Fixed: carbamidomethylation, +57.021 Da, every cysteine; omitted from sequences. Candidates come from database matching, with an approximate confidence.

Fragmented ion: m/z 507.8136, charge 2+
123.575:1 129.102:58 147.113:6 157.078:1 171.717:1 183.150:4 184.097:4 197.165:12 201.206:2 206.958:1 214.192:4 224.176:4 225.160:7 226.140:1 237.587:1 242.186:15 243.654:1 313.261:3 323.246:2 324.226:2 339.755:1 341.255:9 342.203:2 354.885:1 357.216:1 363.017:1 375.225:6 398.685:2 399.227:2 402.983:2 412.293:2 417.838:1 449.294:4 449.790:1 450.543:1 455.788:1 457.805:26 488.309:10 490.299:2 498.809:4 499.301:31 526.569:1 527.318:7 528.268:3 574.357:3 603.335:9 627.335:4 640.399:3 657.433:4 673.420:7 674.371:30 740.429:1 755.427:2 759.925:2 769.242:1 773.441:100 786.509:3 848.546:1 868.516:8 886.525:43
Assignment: KIVADLK(succ)K [0.99]
Modified residues: succinylation on K7
Elemental formula: C46H83N11O14
Calculated mass: 1013.6121 Da
Precursor mass error: +0.5 ppm
Explained intensity: 78%
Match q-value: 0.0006
Taxon: Saccharomyces cerevisiae
Observed mass: 1013.613 Da
Assigned peaks:
129.102,y1-H2O
147.113,y1
214.192,a2
224.176,b2-H2O
225.160,b2-NH3
242.186,b2
313.261,a3
323.246,b3-H2O
324.226,b3-NH3
341.255,b3
342.203,int LK(succ)
357.216,y2-H2O
375.225,y2
399.227,int IVAD
412.293,b4
488.309,y3
498.809,p-H2O^2
499.301,p-NH3^2
527.318,b5
528.268,int ADLK(succ)
603.335,y4
640.399,b6
674.371,y5
755.427,y6-H2O
773.441,y6
868.516,b7
886.525,y7

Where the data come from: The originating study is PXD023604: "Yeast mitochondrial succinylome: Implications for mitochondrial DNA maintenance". The sample was sourced from Saccharomyces cerevisiae. Mitoplast proteins acetone-precipitated, reduced, alkylated, trypsin-digested, oxidised with H2O2, C18 SPE; 5% kept for protein background, 95% enriched with anti-succinyllysine antibody resin; LC-MS/MS on LTQ Orbitrap Elite. Sample details: material: mitochondria (mitoplasts); genotype: wild type; extract: anti-succinyllysine enrichment. Digest: trypsin. Mass spectrometer LTQ Orbitrap Elite, fragmentation HCD.